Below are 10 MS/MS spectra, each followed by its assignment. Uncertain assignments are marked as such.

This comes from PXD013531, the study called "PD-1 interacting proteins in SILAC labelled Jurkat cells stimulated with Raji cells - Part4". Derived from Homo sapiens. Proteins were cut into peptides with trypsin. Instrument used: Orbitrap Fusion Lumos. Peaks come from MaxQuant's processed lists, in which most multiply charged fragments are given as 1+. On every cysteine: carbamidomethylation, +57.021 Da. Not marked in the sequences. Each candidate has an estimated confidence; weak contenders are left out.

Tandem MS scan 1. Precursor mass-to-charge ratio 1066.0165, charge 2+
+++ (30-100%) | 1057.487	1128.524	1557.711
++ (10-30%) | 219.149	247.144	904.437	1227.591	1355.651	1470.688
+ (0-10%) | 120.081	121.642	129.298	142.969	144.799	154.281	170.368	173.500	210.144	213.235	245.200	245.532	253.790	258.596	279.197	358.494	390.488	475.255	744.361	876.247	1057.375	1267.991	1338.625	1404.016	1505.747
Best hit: FVVDLSDQVAPTDIEEGMR(+10.01) 90%
Elemental formula: C85[13C]6H145N19[15N]4O33S
Monoisotopic mass: 2130.0179 Da
Species: Homo sapiens
Identified fragments: Imm-F (120.08) | a2 (219.15) | b2 (247.14) | y6 (744.36) | b8 (904.44) | y9 (1057.49) | y10 (1128.52) | y11 (1227.59) | y12-NH3 (1338.63) | y12 (1355.65) | y13 (1470.69) | y14 (1557.71)

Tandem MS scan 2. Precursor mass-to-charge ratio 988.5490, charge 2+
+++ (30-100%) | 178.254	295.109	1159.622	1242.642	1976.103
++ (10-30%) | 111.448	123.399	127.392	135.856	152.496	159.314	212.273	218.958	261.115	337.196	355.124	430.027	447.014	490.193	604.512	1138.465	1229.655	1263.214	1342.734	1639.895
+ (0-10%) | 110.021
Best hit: EK(+8.01)APSIIFIDELDAIGTK(+8.01) 60%
Identified fragments: b3 (337.20) | y11 (1229.66) | y12 (1342.73) | y15 (1639.90) | precursor (1976.10)

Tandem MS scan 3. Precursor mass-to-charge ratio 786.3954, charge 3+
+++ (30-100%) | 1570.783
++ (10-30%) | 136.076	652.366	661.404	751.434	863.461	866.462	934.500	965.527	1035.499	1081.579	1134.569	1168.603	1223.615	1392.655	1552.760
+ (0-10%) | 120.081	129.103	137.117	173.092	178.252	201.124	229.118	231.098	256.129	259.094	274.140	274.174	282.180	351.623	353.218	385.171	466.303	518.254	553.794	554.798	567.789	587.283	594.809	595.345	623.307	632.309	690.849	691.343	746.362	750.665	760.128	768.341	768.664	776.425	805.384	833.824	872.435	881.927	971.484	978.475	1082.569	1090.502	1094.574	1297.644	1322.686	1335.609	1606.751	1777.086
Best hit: K(+8.01)HPDADSLYVEEVDVGEIAPR(+10.01) 99%
Elemental formula: C90[13C]12H159N21[15N]6O36
Monoisotopic mass: 2356.1666 Da
Species: Homo sapiens
Identified fragments: Imm-Y (136.08) | b2 (274.17) | y2 (282.18) | y3 (353.22) | y4 (466.30) | b9++ (518.25) | b10++ (567.79) | y5 (595.35) | b11-H2O++ (623.31) | b11++ (632.31) | y6 (652.37) | b13++ (746.36) | y7 (751.43) | y8 (866.46) | b8 (872.44) | b16++ (881.93) | y9 (965.53) | b9 (1035.50) | y10 (1094.57) | b10 (1134.57) | y11 (1223.62) | y12 (1322.69) | b12 (1392.66) | b14 (1606.75)

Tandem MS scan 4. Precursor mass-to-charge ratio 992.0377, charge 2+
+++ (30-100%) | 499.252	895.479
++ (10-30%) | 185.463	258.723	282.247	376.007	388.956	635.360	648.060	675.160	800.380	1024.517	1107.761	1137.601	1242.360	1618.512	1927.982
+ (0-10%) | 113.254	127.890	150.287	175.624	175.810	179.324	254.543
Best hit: VNTFSALLLEPYK(+8.01)PPSAQ 90%
Elemental formula: C86[13C]6H143N19[15N]2O27
Monoisotopic mass: 1982.0604 Da
Species: Homo sapiens
Identified fragments: y5 (499.25) | y6 (635.36) | y8 (895.48) | y9 (1024.52) | y10 (1137.60)

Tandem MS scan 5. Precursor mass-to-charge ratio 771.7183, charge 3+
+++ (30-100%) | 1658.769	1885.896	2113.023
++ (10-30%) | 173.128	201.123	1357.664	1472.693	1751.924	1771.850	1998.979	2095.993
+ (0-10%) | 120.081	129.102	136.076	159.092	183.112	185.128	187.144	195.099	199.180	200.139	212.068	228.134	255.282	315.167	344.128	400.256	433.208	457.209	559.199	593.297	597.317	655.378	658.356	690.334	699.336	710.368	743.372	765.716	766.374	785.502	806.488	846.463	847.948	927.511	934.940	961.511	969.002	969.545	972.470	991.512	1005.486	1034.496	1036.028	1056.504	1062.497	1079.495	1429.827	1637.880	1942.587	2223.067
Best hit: TVNLNLWDTAGQEEYDR(+10.01)LR(+10.01) 99%
Elemental formula: C87[13C]12H153N21[15N]8O34
Monoisotopic mass: 2312.1300 Da
Species: Homo sapiens
Identified fragments: Imm-Y (136.08) | Imm-W (159.09) | a2 (173.13) | b2-H2O (183.11) | y1 (185.13) | internal-NL-CO (200.14) | b2 (201.12) | internal-NL (228.13) | b3 (315.17) | y9++ (593.30) | b6 (655.38) | precursor-H2O+++ (765.72) | y15-NH3++ (934.94) | b18-NH3++ (1056.50) | y11 (1357.66) | y12 (1472.69) | y13 (1658.77) | y14 (1771.85) | y15 (1885.90) | y16 (1998.98) | y17-NH3 (2095.99) | y17 (2113.02)

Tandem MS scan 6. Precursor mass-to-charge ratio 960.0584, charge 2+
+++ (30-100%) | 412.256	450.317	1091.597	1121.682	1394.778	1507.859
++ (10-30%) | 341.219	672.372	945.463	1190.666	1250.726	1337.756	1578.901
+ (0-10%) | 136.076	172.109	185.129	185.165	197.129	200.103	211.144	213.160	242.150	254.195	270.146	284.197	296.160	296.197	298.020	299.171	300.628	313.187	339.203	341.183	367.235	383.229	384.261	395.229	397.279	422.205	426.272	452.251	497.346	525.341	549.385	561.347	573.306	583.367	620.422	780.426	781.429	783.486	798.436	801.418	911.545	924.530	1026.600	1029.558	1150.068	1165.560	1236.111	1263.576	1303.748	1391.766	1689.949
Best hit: VLQALGSEPIQYAVPVVK(+8.01) 99%
Elemental formula: C83[13C]6H147N19[15N]2O25
Monoisotopic mass: 1918.1019 Da
Species: Homo sapiens
Identified fragments: Imm-Y (136.08) | internal-QA-CO (172.11) | internal-AL (185.13) | a2 (185.17) | internal-VP (197.13) | internal-QA (200.10) | internal-PI (211.14) | b2 (213.16) | internal-LQ (242.15) | y2 (254.20) | internal-VPV (296.20) | internal-LQA (313.19) | internal-PIQ (339.20) | b3 (341.22) | internal-AVPV (367.24) | a4 (384.26) | b4-NH3 (395.23) | b4 (412.26) | internal-LQAL (426.27) | y4 (450.32) | a5 (497.35) | b5 (525.34) | y5 (549.39) | y10++ (561.35) | internal-PIQYA (573.31) | y6 (620.42) | internal-PIQYAV (672.37) | b8-H2O (780.43) | y7 (783.49) | b8 (798.44) | y8 (911.55) | y10 (1121.68) | y11 (1250.73) | y12 (1337.76) | y13 (1394.78) | y14 (1507.86) | y15 (1578.90)

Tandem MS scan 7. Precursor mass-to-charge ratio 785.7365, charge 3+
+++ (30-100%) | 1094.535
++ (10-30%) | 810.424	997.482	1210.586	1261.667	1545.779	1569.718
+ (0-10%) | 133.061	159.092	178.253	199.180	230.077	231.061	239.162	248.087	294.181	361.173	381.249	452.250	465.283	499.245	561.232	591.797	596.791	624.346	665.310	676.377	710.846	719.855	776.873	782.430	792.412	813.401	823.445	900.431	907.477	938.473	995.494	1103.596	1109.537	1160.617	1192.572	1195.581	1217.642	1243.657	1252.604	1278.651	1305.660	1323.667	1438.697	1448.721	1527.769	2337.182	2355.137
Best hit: K(+8.01)ISSEAWPPVGTPPSSESEPVR(+10.01) 90%
Elemental formula: C91[13C]12H161N21[15N]6O35
Monoisotopic mass: 2354.1873 Da
Species: Homo sapiens
Identified fragments: Imm-W (159.09) | internal-PPV (294.18) | y3 (381.25) | internal-PPVGT (452.25) | y9++ (499.25) | b6 (624.35) | a7 (782.43) | b7-H2O (792.41) | b7 (810.42) | y7 (813.40) | y8 (900.43) | b8 (907.48) | y9 (997.48) | y10 (1094.54) | b10 (1103.60) | b11 (1160.62) | y11 (1195.58) | b12-H2O (1243.66) | y12 (1252.60) | b12 (1261.67) | y14 (1448.72) | y15-H2O (1527.77) | y15 (1545.78)

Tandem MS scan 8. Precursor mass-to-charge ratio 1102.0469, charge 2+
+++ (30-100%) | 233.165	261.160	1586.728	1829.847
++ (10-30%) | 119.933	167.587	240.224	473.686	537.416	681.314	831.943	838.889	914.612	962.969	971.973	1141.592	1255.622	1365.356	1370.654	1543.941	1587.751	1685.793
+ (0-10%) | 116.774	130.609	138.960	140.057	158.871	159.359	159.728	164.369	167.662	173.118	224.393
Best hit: FIIGSVSEDNSEDEISNLVK(+8.01) 90%
Elemental formula: C88[13C]6H151N21[15N]2O37
Monoisotopic mass: 2202.0783 Da
Species: Homo sapiens
Identified fragments: a2 (233.17) | b2 (261.16) | y18-H2O++ (962.97) | y18++ (971.97) | y10 (1141.59) | y11 (1255.62) | y12 (1370.65) | y14 (1586.73) | y15 (1685.79) | y17 (1829.85)

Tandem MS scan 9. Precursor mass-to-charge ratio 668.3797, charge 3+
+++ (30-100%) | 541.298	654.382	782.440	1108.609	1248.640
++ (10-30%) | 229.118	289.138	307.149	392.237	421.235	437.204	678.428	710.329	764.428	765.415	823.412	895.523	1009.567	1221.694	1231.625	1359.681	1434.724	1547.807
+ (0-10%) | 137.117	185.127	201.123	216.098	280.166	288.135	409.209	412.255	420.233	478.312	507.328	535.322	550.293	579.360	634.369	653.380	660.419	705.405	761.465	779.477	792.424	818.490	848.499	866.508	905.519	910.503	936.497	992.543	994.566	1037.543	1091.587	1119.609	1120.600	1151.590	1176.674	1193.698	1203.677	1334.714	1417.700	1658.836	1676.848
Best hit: LDK(+8.01)LTVTSQNLQLENLR(+10.01) 99%
Elemental formula: C73[13C]12H149N19[15N]6O29
Monoisotopic mass: 2002.1178 Da
Species: Homo sapiens
Identified fragments: y1 (185.13) | a2 (201.12) | internal-SQ (216.10) | b2 (229.12) | y3 (412.26) | b4 (478.31) | y4 (541.30) | b5 (579.36) | y5 (654.38) | b6-H2O (660.42) | b6 (678.43) | b7-H2O (761.47) | y6-H2O (764.43) | y6-NH3 (765.42) | b7 (779.48) | y6 (782.44) | b8-H2O (848.50) | b8 (866.51) | y7 (895.52) | y8-NH3 (992.54) | b9 (994.57) | y8 (1009.57) | b10-NH3 (1091.59) | b10 (1108.61) | y9-H2O (1119.61) | y9-NH3 (1120.60) | a11 (1193.70) | b11-H2O (1203.68) | b11 (1221.69)

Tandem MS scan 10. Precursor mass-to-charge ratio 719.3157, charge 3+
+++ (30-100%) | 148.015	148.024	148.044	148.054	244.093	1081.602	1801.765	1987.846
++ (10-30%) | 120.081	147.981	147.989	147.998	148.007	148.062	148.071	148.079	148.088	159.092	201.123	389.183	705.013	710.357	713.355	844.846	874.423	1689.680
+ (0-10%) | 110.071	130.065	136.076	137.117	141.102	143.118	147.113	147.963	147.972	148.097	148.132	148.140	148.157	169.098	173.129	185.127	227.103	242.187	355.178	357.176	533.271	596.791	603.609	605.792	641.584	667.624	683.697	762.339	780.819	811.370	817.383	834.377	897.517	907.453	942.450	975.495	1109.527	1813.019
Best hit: unknown